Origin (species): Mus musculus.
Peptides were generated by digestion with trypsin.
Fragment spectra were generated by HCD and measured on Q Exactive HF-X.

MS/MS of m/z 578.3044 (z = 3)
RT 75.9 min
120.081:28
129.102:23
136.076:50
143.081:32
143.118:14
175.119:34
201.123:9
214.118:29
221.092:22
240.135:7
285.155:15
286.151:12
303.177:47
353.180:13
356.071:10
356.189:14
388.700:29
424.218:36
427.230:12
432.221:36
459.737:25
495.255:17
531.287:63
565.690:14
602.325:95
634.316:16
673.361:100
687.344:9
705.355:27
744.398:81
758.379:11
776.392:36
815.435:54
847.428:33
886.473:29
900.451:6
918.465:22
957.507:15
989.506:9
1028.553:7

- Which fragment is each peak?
  136.076  imm Y
143.081  AA internal
175.119  y1
201.123  LS internal
214.118  AAA internal
221.092  b2
285.155  AAAA internal
286.151  y2-NH3
303.177  y2
432.221  y3
531.287  y4
602.325  y5
634.316  b7
673.361  y6
687.344  b8-H2O
705.355  b8
744.398  y7
758.379  b9-H2O
776.392  b9
815.435  y8
847.428  b10
886.473  y9
900.451  b11-H2O
918.465  b11
957.507  y10
989.506  b12
1028.553  y11

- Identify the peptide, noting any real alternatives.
  #1 YGLSAAAAAAAAAAAVEQR (confidence 0.99)